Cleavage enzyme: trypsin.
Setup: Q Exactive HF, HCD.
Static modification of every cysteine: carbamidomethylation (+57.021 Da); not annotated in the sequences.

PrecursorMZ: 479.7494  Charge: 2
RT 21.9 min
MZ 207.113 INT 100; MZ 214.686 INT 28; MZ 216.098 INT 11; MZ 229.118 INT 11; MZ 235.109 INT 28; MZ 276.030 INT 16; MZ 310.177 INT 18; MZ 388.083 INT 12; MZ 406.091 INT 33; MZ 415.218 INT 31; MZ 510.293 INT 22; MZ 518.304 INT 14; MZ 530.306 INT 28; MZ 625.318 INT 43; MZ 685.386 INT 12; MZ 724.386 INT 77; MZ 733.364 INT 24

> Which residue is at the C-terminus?
Residue: lysine (K).

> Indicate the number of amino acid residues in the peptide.
Peptide length = 7 residues.

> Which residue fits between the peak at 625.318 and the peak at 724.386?
That is a gap of 99.068, so it matches valine (V) (residue mass 99.068).

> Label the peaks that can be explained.
y2 = 310.18, y3 = 510.29, y4 = 625.32, y5 = 724.39, b2 = 235.11, a2 = 207.11, int(VDK[Lactyl]) = 415.22

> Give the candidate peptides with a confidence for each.
  AYVDK[Lactyl]YK (strong, 90%)

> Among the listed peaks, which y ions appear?
y2, y3, y4 and y5.

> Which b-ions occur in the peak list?
b2.

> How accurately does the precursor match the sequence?
A theoretical m/z of 479.7477 puts the error at +3.6 ppm.